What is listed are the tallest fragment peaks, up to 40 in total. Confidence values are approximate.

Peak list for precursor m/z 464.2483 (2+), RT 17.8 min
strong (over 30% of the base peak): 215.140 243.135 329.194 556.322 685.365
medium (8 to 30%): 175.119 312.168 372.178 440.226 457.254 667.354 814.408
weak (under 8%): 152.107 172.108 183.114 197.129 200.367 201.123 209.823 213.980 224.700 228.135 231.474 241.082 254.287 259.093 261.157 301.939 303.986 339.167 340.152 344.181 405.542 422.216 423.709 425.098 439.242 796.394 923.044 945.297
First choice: LEEVQPGR (0.99)
Chemical formula: C39H66N12O14 | Monoisotopic mass: 926.4821 Da | Precursor error: -0.1 ppm | Source protein: peptidylprolyl isomerase (THSYN_28850, A0A2K8UG46) | Order not fixed by the main ion series: P6-G7
Peaks accounted for: 175.119 [y1 +R], 329.194 [y3 +PG], 457.254 [y4 +Q], 556.322 [y5 +V], 685.365 [y6 +E], 814.408 [y7 +E], 243.135 [b2 +LE], 372.178 [b3 +E], 312.168 [y3-NH3], 439.242 [y4-H2O], 440.226 [y4-NH3], 667.354 [y6-H2O], 796.394 [y7-H2O], 215.140 [a2], 344.181 [a3], 228.135 [internal VQ], 241.082 [internal EE-H2O], 259.093 [internal EE]

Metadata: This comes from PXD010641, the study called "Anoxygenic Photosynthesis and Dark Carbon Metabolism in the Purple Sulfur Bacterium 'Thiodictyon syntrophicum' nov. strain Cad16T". In terms of species, the sample is from Candidatus Thiodictyon syntrophicum str. Cad16. Sample conditions: strain: Cad16T; genome: GCA_002813775.1; material: cells from in situ dialysis bag culture; medium: autotrophic Pfennig's medium II; setting: Lake Cadagno chemocline, in situ. Proteins were digested with trypsin. The peptide ions were fragmented by HCD; the mass spectrometer was Q Exactive.